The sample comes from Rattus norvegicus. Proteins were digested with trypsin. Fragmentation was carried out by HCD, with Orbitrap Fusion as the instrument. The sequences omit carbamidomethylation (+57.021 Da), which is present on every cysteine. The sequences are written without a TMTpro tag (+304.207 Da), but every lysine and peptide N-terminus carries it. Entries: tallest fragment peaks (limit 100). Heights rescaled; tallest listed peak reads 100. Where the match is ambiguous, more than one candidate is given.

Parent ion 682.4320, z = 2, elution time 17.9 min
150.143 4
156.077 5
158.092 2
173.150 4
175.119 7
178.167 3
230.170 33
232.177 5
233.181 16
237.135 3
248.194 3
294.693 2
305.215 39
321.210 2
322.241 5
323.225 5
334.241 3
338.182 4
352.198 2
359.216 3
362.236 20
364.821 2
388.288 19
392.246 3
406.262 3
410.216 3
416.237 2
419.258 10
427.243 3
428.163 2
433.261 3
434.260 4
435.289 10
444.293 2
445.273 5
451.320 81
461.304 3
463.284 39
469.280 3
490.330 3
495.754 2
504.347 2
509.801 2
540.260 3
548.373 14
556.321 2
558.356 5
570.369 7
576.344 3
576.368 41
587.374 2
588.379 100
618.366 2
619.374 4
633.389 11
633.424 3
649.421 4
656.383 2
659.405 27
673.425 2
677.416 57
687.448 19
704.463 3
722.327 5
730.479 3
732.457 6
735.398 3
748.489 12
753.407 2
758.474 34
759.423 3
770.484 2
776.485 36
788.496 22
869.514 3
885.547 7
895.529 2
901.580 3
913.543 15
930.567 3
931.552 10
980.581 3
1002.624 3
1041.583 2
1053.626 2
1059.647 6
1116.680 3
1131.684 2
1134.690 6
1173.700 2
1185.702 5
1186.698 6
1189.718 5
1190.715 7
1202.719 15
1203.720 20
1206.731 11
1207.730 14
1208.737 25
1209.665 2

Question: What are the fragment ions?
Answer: 451.320 y1 +K | 588.379 y2 +H | 687.448 y3 +V | 788.496 y4 +T | 901.580 y5 +I | 1002.624 y6 +T | 362.236 b1 +G | 463.284 b2 +T | 576.368 b3 +I | 677.416 b4 +T | 776.485 b5 +V | 913.543 b6 +H | 570.369 y2-H2O | 770.484 y4-H2O | 445.273 b2-H2O | 558.356 b3-H2O | 659.405 b4-H2O | 758.474 b5-H2O | 895.529 b6-H2O | 334.241 a1 | 435.289 a2 | 548.373 a3 | 649.421 a4 | 748.489 a5 | 885.547 a6 | 673.425 parent-H2O++ | 237.135 internal VH | 338.182 internal TVH | 305.215 intact tag

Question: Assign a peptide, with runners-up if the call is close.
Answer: GTITVHK
Estimated confidence: very strong

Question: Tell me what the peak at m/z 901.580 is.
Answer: m/z 901.580 is assigned as y5, that is, the last 5 residues (ITVHK), charge 1+.